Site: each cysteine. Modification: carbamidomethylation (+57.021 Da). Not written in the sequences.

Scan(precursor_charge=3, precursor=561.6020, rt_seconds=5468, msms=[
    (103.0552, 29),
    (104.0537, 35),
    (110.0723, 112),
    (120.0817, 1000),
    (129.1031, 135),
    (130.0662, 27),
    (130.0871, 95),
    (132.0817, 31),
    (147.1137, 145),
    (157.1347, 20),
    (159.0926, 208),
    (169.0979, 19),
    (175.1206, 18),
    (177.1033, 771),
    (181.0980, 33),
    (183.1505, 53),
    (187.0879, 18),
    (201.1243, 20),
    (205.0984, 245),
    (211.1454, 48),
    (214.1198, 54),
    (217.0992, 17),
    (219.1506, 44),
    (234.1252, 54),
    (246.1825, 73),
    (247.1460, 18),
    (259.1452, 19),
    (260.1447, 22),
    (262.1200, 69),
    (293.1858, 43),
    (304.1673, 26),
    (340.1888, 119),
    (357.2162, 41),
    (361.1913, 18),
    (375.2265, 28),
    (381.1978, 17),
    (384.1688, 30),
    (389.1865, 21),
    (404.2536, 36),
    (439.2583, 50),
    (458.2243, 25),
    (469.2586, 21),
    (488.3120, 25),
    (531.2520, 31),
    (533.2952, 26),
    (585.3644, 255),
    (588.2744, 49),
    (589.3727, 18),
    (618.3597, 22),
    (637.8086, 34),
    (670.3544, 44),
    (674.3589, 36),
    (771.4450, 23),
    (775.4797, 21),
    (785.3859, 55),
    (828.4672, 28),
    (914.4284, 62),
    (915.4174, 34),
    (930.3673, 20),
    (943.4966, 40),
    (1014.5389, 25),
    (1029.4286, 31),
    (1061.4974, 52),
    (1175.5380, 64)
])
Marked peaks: imm H = 110.0723, imm F = 120.0817, y1-H2O = 129.1031, y1-NH3 = 130.0871, y1 = 147.1137, a2 = 177.1033, b2-H2O = 187.0879, b2 = 205.0984, internal-VN = 214.1198, internal-FV-CO = 219.1506, a3 = 234.1252, y2 = 246.1825, internal-FV = 247.1460, b3 = 262.1200, internal-GFV = 304.1673, internal-FVN = 361.1913, y4 = 404.2536, y9++ = 531.2520, y5 = 533.2952, y10++ = 588.2744, y11++ = 637.8086, y6 = 670.3544, y7 = 785.3859, y8 = 914.4284, y9 = 1061.4974, y10 = 1175.5380
Peptide call: GFGFVNFEDHESAVK
How sure: 99%
PTMs: none; Calculated monoisotopic mass: 1681.7736 Da; Mass error: +6.3 ppm; Matched intensity: 68%; Bond coverage: 12 of 14; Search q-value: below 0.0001; Protein match: Polyadenylate-binding protein, cytoplasmic and nuclear (PAB1, Q5AI15); Location: 274-288; Organism: Candida albicans; Order taken from the database: G1-F2, S12-A13

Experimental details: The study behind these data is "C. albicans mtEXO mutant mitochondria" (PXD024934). The biological source of the sample is Candida albicans. Conditions of this sample: material: isolated mitochondria; extract: FASP trypsin digest. Cleavage enzyme: trypsin. MS instrument: LTQ Orbitrap Elite | fragmentation: HCD.